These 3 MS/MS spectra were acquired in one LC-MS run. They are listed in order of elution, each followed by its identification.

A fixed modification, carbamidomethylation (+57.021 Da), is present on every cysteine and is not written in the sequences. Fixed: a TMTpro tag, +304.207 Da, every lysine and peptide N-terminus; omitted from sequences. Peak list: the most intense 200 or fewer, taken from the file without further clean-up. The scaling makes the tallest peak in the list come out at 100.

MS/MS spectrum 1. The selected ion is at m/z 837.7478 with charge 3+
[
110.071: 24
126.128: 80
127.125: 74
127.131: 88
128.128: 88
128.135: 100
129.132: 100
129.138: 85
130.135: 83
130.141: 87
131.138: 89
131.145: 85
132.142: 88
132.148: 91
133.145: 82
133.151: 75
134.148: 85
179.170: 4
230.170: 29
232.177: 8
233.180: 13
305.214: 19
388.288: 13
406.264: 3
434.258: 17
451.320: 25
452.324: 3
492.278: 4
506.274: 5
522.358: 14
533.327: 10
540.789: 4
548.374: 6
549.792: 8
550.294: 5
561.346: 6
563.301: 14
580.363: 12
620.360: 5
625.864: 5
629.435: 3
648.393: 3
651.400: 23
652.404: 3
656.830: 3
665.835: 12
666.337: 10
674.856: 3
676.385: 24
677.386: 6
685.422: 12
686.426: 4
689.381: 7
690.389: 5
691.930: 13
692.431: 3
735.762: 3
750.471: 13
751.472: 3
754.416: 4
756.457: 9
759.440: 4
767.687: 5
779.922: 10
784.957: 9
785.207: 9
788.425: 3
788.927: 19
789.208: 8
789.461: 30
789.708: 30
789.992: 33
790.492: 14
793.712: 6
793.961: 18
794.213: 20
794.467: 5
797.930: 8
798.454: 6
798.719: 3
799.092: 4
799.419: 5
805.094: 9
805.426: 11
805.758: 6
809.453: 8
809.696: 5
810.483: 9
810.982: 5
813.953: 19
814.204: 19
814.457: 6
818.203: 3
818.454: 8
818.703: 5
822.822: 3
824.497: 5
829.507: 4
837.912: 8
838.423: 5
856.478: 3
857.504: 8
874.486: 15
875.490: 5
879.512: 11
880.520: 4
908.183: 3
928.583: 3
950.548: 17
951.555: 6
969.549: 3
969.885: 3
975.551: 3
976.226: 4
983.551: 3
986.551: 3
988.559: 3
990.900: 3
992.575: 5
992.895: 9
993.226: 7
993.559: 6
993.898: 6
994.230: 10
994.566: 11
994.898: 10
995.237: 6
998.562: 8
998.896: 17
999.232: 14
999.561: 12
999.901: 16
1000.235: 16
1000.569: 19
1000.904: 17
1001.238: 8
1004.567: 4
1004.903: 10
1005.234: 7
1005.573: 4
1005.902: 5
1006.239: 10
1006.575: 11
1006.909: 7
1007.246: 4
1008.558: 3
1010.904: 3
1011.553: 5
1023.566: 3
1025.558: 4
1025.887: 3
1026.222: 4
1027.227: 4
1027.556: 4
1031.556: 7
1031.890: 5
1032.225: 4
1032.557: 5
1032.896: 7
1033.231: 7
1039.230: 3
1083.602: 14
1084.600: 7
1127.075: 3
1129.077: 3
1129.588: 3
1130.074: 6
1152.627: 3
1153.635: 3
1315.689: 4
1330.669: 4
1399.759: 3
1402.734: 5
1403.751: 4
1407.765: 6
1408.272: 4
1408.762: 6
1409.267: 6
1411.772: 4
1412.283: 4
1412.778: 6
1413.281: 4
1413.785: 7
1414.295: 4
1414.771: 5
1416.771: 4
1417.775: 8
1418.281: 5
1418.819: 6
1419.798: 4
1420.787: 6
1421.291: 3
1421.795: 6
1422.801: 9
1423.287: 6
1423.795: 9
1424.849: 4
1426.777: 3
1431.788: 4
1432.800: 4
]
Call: EEIPTHSYS[+79.9663]PETAYAK
Assignment confidence: 95%
Modified residues: phosphorylation on S9; Matched intensity: 61%; From protein: Transmembrane protein 135 (Tmem135, Q9CYV5); Protein's organism: Mus musculus
Peak identities: imm H = 110.071 | reporter = 126.128 | reporter = 127.125 | reporter = 127.131 | reporter = 128.128 | reporter = 128.135 | reporter = 129.132 | reporter = 129.138 | reporter = 130.135 | reporter = 130.141 | reporter = 131.138 | reporter = 131.145 | reporter = 132.142 | reporter = 132.148 | reporter = 133.145 | reporter = 133.151 | reporter = 134.148 | tag ion = 305.214 | a1 = 406.264 | b1 = 434.258 | y1 = 451.320 | y1 13C = 452.324 | b6^2 = 506.274 | y2 = 522.358 | b7-H2O^2 = 540.789 | b7^2 = 549.792 | b7^2 13C = 550.294 | b2 = 563.301 | a3 = 648.393 | b9-H3PO4^2 = 665.835 | b9-H3PO4^2 13C = 666.337 | b3 = 676.385 | b3 13C = 677.386 | y3 = 685.422 | y3 13C = 686.426 | y4 = 756.457 | parent-H3PO4^3 = 805.094 | parent-H3PO4^3 13C = 805.426 | parent-H3PO4^3 13C2 = 805.758 | b5-H2O = 856.478 | y5 = 857.504 | b5 = 874.486 | b5 13C = 875.490 | a6 = 983.551 | y6 = 986.551 | b6 = 1011.553 | y7 = 1083.602 | y7 13C = 1084.600 | y8-H3PO4 = 1152.627 | y8-H3PO4 13C = 1153.635 | y9-H3PO4 = 1315.689 | b9-H3PO4 = 1330.669

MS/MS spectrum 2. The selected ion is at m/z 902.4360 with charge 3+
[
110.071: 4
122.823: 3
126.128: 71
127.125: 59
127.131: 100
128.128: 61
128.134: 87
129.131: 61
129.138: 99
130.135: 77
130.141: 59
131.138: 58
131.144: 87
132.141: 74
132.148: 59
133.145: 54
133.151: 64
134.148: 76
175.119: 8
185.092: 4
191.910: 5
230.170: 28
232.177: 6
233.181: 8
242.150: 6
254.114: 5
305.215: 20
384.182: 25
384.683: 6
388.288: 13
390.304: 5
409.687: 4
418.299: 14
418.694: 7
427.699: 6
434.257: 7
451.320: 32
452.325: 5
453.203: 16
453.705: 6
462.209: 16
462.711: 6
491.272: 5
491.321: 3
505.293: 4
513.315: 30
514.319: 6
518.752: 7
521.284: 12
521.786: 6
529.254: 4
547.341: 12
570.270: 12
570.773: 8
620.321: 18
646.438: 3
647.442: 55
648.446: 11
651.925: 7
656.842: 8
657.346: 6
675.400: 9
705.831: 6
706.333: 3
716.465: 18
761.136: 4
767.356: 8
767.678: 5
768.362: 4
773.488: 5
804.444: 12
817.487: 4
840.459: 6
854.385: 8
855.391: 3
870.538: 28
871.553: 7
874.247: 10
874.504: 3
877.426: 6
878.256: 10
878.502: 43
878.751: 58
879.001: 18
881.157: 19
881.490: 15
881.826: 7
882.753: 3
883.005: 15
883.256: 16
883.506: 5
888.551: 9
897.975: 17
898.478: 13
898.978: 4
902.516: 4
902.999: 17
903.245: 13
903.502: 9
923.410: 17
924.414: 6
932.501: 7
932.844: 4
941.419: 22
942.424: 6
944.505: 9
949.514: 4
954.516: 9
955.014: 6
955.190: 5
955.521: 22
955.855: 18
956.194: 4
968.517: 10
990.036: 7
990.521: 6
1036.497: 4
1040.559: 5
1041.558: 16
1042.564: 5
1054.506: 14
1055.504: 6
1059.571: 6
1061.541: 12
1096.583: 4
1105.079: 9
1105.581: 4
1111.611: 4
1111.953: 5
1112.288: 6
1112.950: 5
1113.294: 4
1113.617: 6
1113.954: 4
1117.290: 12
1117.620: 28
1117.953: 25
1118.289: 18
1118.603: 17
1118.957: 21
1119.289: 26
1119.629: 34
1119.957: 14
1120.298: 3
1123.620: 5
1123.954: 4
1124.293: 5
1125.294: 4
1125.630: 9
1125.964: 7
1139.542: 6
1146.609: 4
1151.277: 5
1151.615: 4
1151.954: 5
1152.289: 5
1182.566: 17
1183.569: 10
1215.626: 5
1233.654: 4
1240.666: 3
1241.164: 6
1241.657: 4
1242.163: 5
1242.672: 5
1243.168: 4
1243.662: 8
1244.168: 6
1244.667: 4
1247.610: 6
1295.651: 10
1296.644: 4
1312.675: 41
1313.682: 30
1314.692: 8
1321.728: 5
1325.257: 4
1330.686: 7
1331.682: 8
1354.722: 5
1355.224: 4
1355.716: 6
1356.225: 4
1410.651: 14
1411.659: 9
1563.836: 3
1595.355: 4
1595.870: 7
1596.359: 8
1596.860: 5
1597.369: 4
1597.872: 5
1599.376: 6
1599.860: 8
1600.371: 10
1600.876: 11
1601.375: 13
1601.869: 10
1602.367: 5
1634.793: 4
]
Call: EADM[+15.9949]SSIQIPSSPPAHGS[+79.9663]PQLR
Assignment confidence: 99%
Modified residues: oxidation on M4 and phosphorylation on S18; Matched intensity: 54%; From protein: Serine/threonine-protein phosphatase 6 regulatory subunit 1 (Ppp6r1, Q7TSI3); Protein's organism: Mus musculus
Peak identities: imm H = 110.071 | reporter = 126.128 | reporter = 127.125 | reporter = 127.131 | reporter = 128.128 | reporter = 128.134 | reporter = 129.131 | reporter = 129.138 | reporter = 130.135 | reporter = 130.141 | reporter = 131.138 | reporter = 131.144 | reporter = 132.141 | reporter = 132.148 | reporter = 133.145 | reporter = 133.151 | reporter = 134.148 | y1 = 175.119 | tag ion = 305.215 | b1 = 434.257 | b2 = 505.293 | y4 = 513.315 | y4 13C = 514.319 | y10-H3PO4^2 = 521.284 | y10-H3PO4^2 13C = 521.786 | y10^2 = 570.270 | y10^2 13C = 570.773 | b3 = 620.321 | y13-H3PO4^2 = 656.842 | y13-H3PO4^2 13C = 657.346 | y13^2 = 705.831 | y13^2 13C = 706.333 | b4 = 767.356 | b4 13C = 768.362 | b5 = 854.385 | b5 13C = 855.391 | b6-CH4SO = 877.426 | b6-H2O = 923.410 | b6-H2O 13C = 924.414 | b6 = 941.419 | b6 13C = 942.424 | y9-H3PO4 = 944.505 | b7-H2O = 1036.497 | y10-H3PO4 = 1041.558 | y10-H3PO4 13C = 1042.564 | b7 = 1054.506 | b7 13C = 1055.504 | y10 = 1139.542 | b8 = 1182.566 | b8 13C = 1183.569 | y12-H3PO4 = 1215.626 | b9 = 1295.651 | b9 13C = 1296.644 | y13-H3PO4 = 1312.675 | y13-H3PO4 13C = 1313.682 | y13-H3PO4 13C2 = 1314.692 | y13 = 1410.651 | y13 13C = 1411.659

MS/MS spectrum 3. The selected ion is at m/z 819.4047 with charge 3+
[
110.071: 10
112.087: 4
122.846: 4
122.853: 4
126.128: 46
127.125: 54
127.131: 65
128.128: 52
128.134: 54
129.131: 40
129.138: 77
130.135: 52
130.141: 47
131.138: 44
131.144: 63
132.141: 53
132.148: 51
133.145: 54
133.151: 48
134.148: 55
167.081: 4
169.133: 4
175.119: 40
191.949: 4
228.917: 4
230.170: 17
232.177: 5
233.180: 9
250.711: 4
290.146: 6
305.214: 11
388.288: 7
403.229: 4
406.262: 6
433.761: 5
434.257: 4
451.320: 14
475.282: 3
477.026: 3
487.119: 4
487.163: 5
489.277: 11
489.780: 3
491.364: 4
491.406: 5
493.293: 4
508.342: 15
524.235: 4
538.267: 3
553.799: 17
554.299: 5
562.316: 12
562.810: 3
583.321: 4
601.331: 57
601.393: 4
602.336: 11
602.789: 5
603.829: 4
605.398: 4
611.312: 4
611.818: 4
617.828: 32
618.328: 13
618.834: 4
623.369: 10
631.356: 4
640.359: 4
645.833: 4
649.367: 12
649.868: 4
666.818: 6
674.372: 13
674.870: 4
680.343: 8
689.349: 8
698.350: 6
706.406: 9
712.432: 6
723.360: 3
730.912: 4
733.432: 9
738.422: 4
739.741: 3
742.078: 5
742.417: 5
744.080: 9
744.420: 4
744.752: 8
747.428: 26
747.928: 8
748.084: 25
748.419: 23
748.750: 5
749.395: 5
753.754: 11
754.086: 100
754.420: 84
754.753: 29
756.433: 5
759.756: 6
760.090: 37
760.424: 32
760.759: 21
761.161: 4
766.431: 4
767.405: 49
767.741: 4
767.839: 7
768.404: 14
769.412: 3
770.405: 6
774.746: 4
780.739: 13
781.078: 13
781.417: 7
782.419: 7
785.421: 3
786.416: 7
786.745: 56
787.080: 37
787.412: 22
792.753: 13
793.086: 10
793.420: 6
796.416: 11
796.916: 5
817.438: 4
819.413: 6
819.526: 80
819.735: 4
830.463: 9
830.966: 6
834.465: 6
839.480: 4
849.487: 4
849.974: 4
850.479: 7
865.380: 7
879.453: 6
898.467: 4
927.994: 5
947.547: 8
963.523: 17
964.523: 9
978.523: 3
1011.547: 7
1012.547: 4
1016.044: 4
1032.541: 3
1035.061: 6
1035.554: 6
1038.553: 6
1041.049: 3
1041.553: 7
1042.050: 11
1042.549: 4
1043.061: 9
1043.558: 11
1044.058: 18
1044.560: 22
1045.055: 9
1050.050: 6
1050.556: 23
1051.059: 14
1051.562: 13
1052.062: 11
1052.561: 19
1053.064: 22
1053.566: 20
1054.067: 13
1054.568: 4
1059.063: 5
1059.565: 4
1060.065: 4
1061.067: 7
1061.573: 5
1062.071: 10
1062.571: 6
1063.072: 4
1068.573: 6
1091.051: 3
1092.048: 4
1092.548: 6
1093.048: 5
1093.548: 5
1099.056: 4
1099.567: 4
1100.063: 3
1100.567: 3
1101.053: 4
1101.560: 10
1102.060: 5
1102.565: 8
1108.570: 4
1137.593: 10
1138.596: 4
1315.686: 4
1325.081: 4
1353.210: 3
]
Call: TSS[+79.9663]KESSPVPS[+79.9663]PTLDR
Assignment confidence: 95%
Modified residues: phosphorylation on S3 and phosphorylation on S11; Matched intensity: 51%; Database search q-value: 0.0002; From protein: Spectrin beta chain, non-erythrocytic 1 (Sptbn1, Q62261); Protein's organism: Mus musculus
Peak identities: imm R-NH3 = 112.087 | reporter = 126.128 | reporter = 127.125 | reporter = 127.131 | reporter = 128.128 | reporter = 128.134 | reporter = 129.131 | reporter = 129.138 | reporter = 130.135 | reporter = 130.141 | reporter = 131.138 | reporter = 131.144 | reporter = 132.141 | reporter = 132.148 | reporter = 133.145 | reporter = 133.151 | reporter = 134.148 | y1 = 175.119 | y2 = 290.146 | tag ion = 305.214 | y3 = 403.229 | b1 = 406.262 | b2-H2O = 475.282 | b2 = 493.293 | b3-H3PO4 = 562.316 | y5-H2O = 583.321 | y5 = 601.331 | y5 13C = 602.336 | b6-H2O^2 = 645.833 | b7-H3PO4^2 = 649.367 | b7-H3PO4^2 13C = 649.868 | b7-H2O^2 = 689.349 | b7^2 = 698.350 | b9-H3PO4^2 = 747.428 | b9-H3PO4^2 13C = 747.928 | y7-H3PO4 = 767.405 | y7-H3PO4 13C = 768.404 | y7-H3PO4 13C2 = 769.412 | parent-H3PO4^3 = 786.745 | parent-H3PO4^3 13C = 787.080 | parent-H3PO4^3 13C2 = 787.412 | b9^2 = 796.416 | b9^2 13C = 796.916 | y13-H3PO4^2 = 849.974 | y13-H3PO4^2 13C = 850.479 | y7 = 865.380 | b11-H3PO4^2 = 879.453 | y9-H3PO4 = 963.523 | y9-H3PO4 13C = 964.523 | y10-H3PO4 = 1050.556 | y10-H3PO4 13C = 1051.562 | b15-H3PO4^2 = 1092.548 | b15-H3PO4^2 13C = 1093.048 | b15-H3PO4^2 13C2 = 1093.548 | y11-H3PO4 = 1137.593 | y11-H3PO4 13C = 1138.596

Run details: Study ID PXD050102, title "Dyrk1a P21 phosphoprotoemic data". Derived from Mus musculus. Sample conditions: material: whole brain; time: postnatal day 21; extract: phosphopeptide immunoaffinity enrichment. The proteins underwent trypsin digestion. The spectra come from Orbitrap Fusion, and fragmentation was by HCD.